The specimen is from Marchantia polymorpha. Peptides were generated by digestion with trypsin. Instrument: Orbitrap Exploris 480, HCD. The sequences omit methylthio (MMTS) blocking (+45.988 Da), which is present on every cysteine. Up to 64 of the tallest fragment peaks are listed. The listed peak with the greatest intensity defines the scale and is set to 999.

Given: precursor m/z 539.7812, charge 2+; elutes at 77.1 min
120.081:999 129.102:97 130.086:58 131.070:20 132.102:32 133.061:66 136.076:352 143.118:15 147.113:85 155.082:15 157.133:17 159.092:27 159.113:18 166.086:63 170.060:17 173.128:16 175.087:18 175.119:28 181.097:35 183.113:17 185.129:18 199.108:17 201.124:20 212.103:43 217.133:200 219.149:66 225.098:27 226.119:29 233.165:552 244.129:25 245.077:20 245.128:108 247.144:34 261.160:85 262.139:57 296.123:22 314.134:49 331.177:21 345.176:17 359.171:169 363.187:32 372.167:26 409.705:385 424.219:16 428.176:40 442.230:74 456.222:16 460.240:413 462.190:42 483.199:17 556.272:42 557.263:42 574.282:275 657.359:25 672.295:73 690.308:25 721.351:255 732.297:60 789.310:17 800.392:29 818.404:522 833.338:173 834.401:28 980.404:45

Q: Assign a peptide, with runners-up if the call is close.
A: FLPFNPTDK
Confidence: 99%
Other possibilities: none close

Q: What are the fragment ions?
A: 147.113 y1 | 262.139 y2 | 363.187 y3 | 460.240 y4 | 574.282 y5 | 721.351 y6 | 818.404 y7 | 409.705 y7++ | 261.160 b2 | 129.102 y1-H2O | 130.086 y1-NH3 | 244.129 y2-H2O | 345.176 y3-H2O | 442.230 y4-H2O | 556.272 y5-H2O | 800.392 b7-NH3 | 233.165 a2 | 181.097 PT-H2O internal | 199.108 PT internal | 212.103 NP internal | 217.133 PF-CO internal | 245.128 PF internal | 296.123 PTD-H2O internal | 314.134 PTD internal | 359.171 PFN internal | 428.176 NPTD internal | 456.222 PFNP internal | 672.295 PFNPTD internal | 120.081 imm F

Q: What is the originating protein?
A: Plasma membrane ATPase (AXG93_1731s1010, A0A176VW81), residues 567 to 575 (other genes whose proteins hold it: 10).